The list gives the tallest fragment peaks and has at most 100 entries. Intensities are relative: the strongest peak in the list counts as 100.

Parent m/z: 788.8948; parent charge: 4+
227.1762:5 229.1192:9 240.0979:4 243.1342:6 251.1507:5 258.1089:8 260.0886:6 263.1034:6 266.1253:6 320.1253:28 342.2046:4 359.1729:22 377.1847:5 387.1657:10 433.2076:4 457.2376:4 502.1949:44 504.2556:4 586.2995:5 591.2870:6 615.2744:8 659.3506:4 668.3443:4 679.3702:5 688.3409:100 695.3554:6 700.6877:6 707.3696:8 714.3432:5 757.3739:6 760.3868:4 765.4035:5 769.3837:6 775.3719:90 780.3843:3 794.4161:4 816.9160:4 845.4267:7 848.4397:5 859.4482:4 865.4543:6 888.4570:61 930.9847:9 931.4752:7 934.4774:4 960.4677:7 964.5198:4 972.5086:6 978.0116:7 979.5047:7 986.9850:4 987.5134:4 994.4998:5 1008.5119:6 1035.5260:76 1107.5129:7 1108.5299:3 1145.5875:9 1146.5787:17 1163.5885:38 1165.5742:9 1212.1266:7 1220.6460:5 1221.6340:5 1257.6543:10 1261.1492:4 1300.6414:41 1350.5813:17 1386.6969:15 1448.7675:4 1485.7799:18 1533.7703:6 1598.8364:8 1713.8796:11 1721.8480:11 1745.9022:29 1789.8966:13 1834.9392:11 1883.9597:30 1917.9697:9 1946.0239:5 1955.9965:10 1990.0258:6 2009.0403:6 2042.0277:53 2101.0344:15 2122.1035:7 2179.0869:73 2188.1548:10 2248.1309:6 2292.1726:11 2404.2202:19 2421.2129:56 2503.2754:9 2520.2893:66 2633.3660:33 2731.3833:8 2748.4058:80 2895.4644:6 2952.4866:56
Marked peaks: 227.1762 internal-LL, 229.1192 internal-DL, 240.0979 b3-H2O, 243.1342 internal-EL, 251.1507 internal-LH, 258.1089 b3, 263.1034 internal-FD, 266.1253 internal-HQ, 320.1253 internal-GFD, 342.2046 internal-LVE, 387.1657 b4-H2O, 433.2076 internal-GFDL, 502.1949 b5-H2O, 504.2556 y4, 591.2870 y5, 615.2744 b6-H2O, 688.3409 y6, 707.3696 y12^2, 714.3432 b7-H2O, 775.3719 y7, 888.4570 y8, 1008.5119 y27^3, 1035.5260 y9, 1163.5885 y10, 1300.6414 y11, 1721.8480 b16-H2O, 1883.9597 y16, 2042.0277 y18, 2101.0344 b19-NH3, 2179.0869 y19, 2292.1726 y20, 2421.2129 y21, 2503.2754 y22-NH3, 2520.2893 y22, 2633.3660 y23, 2731.3833 y24-NH3, 2748.4058 y24, 2895.4644 y25, 2952.4866 y26
Candidates, best first: {"EAGFDLVELHSAHGYLLHQFLSPSSNQR": 0.99}
PTMs: none; Formula: C141H210N40O43; Monoisotopic mass: 3151.5475 Da; Error: +0.8 ppm; Intensity explained: 70%; Bond coverage: 20 of 27; Residues the ladder does not order: S11-A12, H13-L16, S25-R28

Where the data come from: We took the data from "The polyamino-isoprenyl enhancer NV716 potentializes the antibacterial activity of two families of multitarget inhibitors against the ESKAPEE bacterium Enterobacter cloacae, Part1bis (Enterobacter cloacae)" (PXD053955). The sample is from Enterobacter cloacae. Conditions of this sample: strain: ATCC 23355; material: cell lysate; extract: streptavidin enrichment of click-labelled proteins. Digestion enzyme: trypsin. Measured on Q Exactive Plus. Where isotope peaks gave a fragment's charge, it was converted to its singly charged m/z.